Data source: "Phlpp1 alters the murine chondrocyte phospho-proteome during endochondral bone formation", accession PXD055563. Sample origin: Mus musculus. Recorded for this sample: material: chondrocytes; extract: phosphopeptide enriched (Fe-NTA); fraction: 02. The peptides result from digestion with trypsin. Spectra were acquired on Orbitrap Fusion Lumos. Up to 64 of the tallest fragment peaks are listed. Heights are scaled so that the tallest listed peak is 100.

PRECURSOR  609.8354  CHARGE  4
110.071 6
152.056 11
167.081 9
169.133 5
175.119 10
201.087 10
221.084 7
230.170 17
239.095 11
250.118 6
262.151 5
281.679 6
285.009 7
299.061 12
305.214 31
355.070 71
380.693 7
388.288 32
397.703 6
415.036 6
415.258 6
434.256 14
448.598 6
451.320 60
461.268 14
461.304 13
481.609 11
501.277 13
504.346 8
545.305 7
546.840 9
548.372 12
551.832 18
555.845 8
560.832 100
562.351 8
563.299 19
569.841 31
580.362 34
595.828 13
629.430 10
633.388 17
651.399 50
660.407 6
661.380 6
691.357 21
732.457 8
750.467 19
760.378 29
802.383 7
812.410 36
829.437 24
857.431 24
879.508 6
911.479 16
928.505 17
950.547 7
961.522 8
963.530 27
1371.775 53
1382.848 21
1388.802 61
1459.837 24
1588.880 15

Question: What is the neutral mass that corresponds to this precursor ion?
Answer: 2435.312 Da, obtained as 4 × (m/z − 1.00728).

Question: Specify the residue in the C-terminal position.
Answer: K, lysine.

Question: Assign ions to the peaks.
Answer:
451.32	y(1) +K(tmtpro)
580.36	y(2) +E
651.40	y(3) +A
750.47	y(4) +V
879.51	y(5) +E
950.55	y(6) +A
1382.85	y(7) +K(tmtpro)
434.26	b(1) +(tmtpro)-E
563.30	b(2) +E
691.36	b(3) +Q
562.35	y(2)-H2O
281.68	y(2)-H2O^2+
633.39	y(3)-H2O
732.46	y(4)-H2O
928.51	y(11)-H2O^2+
760.38	b(4)-H3PO4
857.43	b(5)-H3PO4
1388.80	b(7)-H3PO4
1459.84	b(8)-H3PO4
1588.88	b(9)-H3PO4
629.43	int. PVK(tmtpro)
305.21	whole tag

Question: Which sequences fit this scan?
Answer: (tmtpro)-EEQS(ph)PVK(tmtpro)AEVAEK(tmtpro)
Probability: 99%
Competing matches: none